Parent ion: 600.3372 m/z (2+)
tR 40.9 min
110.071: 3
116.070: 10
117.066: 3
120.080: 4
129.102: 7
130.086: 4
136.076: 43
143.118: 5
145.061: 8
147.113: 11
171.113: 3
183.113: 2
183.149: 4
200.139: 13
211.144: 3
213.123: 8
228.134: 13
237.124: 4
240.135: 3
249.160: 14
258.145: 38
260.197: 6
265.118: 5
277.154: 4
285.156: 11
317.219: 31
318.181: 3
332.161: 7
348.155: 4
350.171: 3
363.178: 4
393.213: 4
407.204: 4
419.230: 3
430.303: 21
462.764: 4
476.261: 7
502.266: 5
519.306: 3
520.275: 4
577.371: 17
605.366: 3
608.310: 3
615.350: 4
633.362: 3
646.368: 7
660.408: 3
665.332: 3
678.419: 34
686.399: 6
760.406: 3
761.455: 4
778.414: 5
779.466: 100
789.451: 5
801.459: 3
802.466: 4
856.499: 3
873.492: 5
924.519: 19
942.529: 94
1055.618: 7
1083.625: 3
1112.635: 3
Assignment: SGLYTTFLGLK [confident]
Modifications: none | Backbone bonds with an ion: 10 of 10 | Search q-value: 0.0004 | From protein: Secretion system C-terminal sorting domain-containing protein (Fjoh_1188, A5FKP5) | Taxon: Flavobacterium johnsoniae | Observed mass: 1198.660 Da | Termini: one end was not made by the enzyme
Assignments: 117.07 a2; 120.08 Imm-F; 129.10 y1-H2O; 130.09 y1-NH3; 136.08 Imm-Y; 143.12 internal GL-CO; 145.06 b2; 147.11 y1; 171.11 internal GL; 237.12 internal YT-CO; 240.14 b3-H2O; 249.16 internal LY-CO; 258.15 b3; 260.20 y2; 265.12 internal YT; 277.15 internal LY; 317.22 y3; 318.18 internal FLG; 332.16 internal TTF-H2O; 350.17 internal TTF; 419.23 internal TFLG; 430.30 y4; 462.76 y8-H2O^2; 519.31 y9-H2O^2; 577.37 y5; 660.41 y6-H2O; 678.42 y6; 761.46 y7-H2O; 779.47 y7; 924.52 y8-H2O; 942.53 y8; 1055.62 y9; 1112.64 y10

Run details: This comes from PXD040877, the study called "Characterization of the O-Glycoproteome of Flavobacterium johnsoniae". Taxon: Flavobacterium johnsoniae UW101. The sample: strain: UW101; extract: SDS-PAGE gel bands, trypsin digest. Proteins were subjected to digestion with trypsin. For these measurements the instrument was Orbitrap Fusion Lumos.